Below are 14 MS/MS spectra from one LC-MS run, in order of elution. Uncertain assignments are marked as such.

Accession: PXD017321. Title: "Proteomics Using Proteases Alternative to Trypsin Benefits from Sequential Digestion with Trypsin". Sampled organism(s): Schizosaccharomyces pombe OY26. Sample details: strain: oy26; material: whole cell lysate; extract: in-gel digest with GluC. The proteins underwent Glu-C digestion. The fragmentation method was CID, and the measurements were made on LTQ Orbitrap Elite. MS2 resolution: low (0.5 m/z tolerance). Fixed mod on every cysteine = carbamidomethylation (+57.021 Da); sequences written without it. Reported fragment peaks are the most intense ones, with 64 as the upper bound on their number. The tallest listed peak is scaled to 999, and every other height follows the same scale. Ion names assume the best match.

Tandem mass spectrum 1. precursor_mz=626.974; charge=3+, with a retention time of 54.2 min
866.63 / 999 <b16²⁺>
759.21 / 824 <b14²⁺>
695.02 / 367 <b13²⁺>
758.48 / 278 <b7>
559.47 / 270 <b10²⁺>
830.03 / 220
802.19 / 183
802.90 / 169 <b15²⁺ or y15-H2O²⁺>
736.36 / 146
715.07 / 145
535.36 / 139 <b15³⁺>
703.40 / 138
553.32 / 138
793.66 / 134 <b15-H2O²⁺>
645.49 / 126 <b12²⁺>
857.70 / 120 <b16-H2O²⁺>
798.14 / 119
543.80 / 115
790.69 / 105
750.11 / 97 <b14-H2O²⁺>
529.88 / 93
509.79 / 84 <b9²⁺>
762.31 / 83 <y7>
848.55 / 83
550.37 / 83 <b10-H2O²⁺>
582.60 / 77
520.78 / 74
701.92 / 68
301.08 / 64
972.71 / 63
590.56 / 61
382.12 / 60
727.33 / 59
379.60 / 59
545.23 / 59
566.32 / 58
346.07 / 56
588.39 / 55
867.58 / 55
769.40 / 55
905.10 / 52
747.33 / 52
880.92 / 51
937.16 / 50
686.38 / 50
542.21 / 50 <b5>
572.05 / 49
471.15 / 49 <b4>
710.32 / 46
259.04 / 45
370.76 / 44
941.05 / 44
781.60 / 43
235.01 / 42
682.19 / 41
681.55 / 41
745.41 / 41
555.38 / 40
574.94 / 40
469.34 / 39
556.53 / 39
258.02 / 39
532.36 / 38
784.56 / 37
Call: KKDVASEPYVN[+0.9840]GVQSQE
Conf.: 95%
Monoisotopic mass: 1877.9007 Da
Cleavages seen: 10 of 16
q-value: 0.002

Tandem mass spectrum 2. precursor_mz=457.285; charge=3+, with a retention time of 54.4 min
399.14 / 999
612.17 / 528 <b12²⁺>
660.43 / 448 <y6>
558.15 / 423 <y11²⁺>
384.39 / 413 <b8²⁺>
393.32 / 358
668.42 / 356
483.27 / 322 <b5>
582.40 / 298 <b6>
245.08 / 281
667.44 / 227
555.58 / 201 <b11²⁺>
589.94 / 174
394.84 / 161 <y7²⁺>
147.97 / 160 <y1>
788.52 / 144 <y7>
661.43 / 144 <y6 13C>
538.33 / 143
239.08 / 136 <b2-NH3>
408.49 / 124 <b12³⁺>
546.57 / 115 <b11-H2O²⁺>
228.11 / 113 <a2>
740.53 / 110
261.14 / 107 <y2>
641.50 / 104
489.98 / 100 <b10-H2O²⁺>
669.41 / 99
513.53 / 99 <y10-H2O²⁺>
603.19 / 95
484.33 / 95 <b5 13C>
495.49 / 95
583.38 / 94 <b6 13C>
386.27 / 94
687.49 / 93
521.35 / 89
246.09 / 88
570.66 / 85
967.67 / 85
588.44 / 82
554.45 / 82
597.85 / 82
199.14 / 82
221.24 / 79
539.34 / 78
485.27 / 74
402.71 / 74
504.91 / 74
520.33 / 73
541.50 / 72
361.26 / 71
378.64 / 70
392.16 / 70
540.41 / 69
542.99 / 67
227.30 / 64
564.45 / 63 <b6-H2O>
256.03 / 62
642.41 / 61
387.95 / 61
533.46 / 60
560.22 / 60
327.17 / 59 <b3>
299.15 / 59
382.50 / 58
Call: [+26.0157]-TKAGVVKGKTLLE
Conf.: 85%
Monoisotopic mass: 1368.8341 Da
Cleavages seen: 8 of 12
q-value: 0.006

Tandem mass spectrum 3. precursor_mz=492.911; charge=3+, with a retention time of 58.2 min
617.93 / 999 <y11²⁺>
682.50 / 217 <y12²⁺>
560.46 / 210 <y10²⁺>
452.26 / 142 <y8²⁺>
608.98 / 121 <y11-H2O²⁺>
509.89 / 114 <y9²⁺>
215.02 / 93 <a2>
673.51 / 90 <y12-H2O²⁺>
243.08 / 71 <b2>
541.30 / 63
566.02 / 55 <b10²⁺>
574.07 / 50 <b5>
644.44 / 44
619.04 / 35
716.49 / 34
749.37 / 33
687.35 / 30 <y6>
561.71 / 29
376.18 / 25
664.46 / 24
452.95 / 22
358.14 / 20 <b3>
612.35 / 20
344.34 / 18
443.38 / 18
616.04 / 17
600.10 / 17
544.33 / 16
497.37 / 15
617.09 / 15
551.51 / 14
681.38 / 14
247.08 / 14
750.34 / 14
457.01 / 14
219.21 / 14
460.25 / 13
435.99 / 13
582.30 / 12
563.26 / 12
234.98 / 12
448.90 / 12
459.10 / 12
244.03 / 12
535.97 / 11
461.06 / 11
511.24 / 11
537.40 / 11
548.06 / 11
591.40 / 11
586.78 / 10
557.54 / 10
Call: LEDTN[+0.9840]TDALRKAE
Conf.: 98%
Monoisotopic mass: 1475.7104 Da
Cleavages seen: 7 of 12
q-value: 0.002

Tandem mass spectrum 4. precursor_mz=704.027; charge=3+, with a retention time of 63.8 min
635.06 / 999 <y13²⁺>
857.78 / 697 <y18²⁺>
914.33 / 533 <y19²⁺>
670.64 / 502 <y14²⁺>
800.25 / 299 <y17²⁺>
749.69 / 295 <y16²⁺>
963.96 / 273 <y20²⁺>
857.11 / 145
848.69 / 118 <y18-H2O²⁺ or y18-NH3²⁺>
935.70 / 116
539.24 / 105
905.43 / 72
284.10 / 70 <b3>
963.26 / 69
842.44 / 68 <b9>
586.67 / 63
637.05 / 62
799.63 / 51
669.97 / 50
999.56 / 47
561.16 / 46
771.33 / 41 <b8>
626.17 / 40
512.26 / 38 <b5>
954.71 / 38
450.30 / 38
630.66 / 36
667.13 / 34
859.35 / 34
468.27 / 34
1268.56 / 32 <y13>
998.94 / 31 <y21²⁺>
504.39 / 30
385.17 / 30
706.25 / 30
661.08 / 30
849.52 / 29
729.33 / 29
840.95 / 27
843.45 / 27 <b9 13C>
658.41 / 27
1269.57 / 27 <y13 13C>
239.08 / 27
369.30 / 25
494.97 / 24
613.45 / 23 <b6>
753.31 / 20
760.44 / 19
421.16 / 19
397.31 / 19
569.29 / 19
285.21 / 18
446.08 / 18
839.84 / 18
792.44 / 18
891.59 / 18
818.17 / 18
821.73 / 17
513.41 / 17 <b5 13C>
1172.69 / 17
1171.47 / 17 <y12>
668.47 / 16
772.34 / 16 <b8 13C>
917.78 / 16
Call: IAVIDTSAAPPEGGSAGPKKDE
Conf.: 90%
Monoisotopic mass: 2109.0590 Da
Cleavages seen: 9 of 21
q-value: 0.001

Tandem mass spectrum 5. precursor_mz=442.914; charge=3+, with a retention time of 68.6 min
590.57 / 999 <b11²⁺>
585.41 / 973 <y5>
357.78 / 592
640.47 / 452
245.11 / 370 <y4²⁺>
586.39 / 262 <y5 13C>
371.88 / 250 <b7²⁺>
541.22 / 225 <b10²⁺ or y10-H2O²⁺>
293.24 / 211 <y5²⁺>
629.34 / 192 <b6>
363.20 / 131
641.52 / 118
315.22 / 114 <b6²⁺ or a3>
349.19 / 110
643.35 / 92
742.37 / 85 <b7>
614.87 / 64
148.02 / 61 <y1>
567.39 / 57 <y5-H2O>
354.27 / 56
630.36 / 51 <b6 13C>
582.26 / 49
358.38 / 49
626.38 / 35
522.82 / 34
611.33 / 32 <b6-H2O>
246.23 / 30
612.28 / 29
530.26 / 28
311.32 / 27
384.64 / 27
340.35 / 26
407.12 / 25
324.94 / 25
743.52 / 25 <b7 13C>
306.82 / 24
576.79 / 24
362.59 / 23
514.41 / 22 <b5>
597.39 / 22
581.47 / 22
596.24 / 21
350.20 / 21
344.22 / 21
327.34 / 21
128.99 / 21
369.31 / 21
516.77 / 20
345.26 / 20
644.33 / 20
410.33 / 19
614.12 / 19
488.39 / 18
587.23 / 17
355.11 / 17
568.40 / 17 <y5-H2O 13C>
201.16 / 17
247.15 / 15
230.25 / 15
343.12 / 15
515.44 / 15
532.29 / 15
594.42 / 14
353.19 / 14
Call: VKN[+0.9840]GNDLPKLVE
Conf.: 90%
Runners-up: VKNGN[+0.9840]DLPKLVE, 5%
The fragments leave the site open.
Monoisotopic mass: 1325.7191 Da
Cleavages seen: 5 of 11
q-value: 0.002

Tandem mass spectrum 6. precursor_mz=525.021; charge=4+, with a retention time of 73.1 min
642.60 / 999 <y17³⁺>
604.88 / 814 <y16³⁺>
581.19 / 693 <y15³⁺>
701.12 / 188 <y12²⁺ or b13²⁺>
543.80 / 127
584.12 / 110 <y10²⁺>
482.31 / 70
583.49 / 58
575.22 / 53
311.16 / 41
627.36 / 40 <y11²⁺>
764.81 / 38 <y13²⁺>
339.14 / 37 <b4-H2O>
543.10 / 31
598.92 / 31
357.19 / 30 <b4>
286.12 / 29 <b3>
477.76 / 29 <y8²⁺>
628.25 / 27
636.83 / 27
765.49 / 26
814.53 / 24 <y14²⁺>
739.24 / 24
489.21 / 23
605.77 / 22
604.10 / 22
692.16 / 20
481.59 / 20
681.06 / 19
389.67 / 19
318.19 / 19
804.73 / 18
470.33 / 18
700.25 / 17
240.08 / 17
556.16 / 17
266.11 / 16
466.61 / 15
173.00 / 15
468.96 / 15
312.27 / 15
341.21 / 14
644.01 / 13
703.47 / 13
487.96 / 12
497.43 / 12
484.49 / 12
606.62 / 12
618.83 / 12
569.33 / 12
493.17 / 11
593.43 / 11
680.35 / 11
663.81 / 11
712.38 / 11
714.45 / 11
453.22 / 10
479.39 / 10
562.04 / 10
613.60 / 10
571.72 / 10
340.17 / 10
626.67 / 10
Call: GDLAIVKFSPN[+0.9840]EQNKHIGE
Conf.: 55%
Runners-up: GDLAIVKFSPNEQN[+0.9840]KHIGE, 35%
The fragments leave the site open.

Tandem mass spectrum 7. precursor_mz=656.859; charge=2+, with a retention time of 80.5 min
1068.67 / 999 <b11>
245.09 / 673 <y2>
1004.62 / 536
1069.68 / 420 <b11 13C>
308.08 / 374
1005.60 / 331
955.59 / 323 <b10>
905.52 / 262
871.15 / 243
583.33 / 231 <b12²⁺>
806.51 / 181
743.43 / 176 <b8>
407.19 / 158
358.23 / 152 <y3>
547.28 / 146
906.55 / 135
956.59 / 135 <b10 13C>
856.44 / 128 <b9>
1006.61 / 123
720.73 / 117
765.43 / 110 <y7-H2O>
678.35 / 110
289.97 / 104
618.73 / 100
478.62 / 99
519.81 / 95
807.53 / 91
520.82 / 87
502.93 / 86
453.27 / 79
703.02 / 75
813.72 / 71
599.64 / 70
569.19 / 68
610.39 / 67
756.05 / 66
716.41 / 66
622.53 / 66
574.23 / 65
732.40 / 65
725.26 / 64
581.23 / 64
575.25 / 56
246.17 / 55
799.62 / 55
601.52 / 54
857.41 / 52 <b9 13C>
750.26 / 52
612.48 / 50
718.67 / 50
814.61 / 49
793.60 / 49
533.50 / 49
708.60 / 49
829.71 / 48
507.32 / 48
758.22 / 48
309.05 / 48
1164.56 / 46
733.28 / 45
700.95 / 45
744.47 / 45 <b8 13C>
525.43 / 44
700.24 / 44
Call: AAKN[+0.9840]GSNVIVLPE
Conf.: 65%
Runners-up: AAKNGSN[+0.9840]VIVLPE, 20%
The fragments leave the site open.

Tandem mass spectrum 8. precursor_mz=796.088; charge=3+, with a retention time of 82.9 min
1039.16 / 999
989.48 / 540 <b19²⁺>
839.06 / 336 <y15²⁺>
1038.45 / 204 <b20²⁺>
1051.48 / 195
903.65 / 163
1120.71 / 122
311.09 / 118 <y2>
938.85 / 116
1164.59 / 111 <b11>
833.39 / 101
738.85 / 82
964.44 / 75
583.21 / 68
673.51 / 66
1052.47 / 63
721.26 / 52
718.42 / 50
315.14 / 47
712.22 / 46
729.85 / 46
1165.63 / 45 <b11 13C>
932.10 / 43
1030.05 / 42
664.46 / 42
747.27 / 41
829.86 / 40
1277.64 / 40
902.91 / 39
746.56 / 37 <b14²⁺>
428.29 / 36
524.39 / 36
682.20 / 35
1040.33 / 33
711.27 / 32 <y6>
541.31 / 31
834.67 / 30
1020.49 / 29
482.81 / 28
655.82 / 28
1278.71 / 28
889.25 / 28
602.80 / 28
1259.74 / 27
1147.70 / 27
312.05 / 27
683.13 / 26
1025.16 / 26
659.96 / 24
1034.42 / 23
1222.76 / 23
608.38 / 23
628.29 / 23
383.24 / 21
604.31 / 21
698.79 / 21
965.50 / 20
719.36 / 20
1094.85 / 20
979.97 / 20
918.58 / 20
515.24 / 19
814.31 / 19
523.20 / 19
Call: ISPKNIGKVVQPTEAIEGDVYE
Conf.: 90%
Monoisotopic mass: 2385.2428 Da
Cleavages seen: 6 of 21
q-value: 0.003

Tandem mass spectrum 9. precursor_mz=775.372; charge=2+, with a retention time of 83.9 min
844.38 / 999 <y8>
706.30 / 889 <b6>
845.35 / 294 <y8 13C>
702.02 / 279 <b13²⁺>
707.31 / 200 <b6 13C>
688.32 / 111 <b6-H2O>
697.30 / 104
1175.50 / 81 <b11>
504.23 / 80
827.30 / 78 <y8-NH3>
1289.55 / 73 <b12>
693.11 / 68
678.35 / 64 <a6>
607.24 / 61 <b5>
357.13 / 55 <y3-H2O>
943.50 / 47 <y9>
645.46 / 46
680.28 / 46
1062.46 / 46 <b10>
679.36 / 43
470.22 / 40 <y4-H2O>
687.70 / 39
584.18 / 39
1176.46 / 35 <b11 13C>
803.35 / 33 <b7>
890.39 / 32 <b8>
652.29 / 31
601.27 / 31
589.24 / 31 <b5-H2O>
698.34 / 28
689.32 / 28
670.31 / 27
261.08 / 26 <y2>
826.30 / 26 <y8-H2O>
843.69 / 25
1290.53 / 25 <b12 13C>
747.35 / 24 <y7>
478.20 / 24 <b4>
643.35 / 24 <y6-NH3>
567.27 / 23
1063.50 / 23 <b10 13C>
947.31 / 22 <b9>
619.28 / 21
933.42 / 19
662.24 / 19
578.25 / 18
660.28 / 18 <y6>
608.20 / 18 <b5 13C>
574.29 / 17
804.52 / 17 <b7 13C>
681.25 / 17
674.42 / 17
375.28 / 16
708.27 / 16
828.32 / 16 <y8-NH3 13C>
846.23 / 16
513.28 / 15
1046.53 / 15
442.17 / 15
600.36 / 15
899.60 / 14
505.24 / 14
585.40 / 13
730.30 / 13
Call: SDFKEVPSGDINLE
Conf.: 99%
Monoisotopic mass: 1548.7308 Da
Cleavages seen: 10 of 13
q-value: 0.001

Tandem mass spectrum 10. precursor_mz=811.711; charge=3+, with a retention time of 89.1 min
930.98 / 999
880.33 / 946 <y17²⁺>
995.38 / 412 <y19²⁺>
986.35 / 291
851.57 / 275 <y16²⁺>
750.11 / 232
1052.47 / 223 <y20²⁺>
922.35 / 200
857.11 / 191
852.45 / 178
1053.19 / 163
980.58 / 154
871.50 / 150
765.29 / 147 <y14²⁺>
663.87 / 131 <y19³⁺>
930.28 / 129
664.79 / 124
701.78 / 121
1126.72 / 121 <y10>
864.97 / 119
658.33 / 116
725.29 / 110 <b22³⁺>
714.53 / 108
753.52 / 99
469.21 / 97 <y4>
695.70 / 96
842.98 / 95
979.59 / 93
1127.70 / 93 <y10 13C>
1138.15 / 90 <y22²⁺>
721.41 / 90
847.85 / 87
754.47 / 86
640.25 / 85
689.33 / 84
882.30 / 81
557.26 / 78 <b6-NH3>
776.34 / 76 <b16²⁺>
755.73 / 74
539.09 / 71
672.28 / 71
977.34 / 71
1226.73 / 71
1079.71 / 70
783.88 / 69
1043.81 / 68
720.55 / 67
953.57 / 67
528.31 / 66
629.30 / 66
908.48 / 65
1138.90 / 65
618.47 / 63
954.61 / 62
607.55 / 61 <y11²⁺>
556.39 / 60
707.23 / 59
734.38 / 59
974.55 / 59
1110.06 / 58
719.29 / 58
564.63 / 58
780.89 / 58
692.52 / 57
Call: ASGNDETGN[+0.9840]GSQTSPFKTAIHALE
Conf.: 85%
Monoisotopic mass: 2432.1092 Da
Cleavages seen: 11 of 23
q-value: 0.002

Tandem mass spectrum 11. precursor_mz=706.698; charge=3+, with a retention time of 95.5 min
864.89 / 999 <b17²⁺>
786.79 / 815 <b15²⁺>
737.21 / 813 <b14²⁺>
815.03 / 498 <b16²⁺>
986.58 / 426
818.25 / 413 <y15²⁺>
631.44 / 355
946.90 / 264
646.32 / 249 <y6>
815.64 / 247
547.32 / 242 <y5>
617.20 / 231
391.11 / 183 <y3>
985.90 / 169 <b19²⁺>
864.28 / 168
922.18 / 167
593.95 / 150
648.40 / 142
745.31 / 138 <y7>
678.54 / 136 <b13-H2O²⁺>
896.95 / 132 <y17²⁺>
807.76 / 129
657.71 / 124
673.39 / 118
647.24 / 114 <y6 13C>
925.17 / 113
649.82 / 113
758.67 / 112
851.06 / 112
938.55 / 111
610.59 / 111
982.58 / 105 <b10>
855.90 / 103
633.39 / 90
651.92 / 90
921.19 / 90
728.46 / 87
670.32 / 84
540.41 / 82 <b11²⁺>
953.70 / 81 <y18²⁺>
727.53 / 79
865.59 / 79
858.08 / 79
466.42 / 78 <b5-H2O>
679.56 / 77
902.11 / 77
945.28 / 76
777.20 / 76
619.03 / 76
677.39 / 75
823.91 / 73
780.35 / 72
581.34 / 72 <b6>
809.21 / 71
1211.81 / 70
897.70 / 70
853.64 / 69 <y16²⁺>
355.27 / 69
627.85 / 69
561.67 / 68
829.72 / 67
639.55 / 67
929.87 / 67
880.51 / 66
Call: VIISAPSKDAPMYVVGVNEE
Conf.: 99%
Monoisotopic mass: 2117.0715 Da
Cleavages seen: 13 of 19
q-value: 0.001

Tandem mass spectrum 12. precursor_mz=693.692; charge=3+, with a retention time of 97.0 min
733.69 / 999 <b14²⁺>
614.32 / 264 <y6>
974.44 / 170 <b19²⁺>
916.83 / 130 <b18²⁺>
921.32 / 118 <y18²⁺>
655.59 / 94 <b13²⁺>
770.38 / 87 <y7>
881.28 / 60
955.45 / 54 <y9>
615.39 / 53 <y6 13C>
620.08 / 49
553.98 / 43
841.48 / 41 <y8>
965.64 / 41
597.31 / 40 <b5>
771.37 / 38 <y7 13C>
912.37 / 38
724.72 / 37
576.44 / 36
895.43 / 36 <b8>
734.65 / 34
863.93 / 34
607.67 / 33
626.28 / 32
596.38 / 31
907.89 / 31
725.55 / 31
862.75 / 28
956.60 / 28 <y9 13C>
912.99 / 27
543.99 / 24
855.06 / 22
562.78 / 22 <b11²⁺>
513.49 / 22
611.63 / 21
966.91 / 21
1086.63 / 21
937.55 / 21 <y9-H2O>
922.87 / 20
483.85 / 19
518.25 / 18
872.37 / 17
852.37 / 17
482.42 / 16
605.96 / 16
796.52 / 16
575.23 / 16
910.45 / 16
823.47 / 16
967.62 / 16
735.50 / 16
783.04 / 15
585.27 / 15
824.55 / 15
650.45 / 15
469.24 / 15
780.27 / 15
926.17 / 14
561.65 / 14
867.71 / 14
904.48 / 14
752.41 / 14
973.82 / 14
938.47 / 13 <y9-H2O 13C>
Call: [+26.0157]-LVDWGKAVASANARPPTADN
Conf.: 80%

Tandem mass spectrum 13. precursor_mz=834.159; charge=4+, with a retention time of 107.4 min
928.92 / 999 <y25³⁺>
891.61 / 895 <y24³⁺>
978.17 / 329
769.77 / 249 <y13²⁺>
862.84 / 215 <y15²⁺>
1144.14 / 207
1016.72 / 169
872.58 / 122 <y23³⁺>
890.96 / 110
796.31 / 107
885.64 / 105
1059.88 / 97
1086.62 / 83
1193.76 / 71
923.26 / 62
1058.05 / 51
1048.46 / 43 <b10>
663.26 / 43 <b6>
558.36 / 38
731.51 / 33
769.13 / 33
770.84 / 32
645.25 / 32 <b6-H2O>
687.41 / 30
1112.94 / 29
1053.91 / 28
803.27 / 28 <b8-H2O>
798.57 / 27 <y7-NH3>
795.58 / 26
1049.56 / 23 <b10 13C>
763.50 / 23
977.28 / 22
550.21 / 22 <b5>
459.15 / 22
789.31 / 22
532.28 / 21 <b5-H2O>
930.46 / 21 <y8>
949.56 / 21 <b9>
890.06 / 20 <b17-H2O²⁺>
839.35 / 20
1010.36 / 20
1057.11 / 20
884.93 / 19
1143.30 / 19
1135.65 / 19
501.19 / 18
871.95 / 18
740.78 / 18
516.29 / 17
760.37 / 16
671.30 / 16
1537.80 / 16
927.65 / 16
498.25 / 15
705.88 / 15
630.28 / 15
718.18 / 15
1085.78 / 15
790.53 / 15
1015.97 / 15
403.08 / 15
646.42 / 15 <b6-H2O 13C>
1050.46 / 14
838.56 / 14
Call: SAEDFLGTKVN[+0.9840]GCVMSVPVYFTDAQRKALE
Conf.: 30%

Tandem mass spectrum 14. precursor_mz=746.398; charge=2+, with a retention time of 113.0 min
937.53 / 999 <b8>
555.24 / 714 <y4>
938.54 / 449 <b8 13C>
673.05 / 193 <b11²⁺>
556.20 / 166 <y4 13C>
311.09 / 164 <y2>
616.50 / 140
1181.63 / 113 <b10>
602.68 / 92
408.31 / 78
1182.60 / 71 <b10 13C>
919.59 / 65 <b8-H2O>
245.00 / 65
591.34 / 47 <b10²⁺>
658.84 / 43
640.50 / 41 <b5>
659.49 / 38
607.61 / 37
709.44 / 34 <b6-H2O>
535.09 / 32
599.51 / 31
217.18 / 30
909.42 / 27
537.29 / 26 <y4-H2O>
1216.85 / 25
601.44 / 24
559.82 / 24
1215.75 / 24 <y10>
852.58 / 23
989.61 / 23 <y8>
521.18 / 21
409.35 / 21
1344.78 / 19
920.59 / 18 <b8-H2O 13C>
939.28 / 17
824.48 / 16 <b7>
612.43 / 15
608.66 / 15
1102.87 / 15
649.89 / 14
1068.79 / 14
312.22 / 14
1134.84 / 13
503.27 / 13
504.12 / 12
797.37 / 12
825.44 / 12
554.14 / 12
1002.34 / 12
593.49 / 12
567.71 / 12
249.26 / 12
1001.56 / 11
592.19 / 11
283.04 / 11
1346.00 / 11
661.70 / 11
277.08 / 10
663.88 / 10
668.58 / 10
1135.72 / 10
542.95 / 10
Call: LYLLHSPIPFYE
Conf.: 99%
Monoisotopic mass: 1490.7810 Da
Cleavages seen: 7 of 11
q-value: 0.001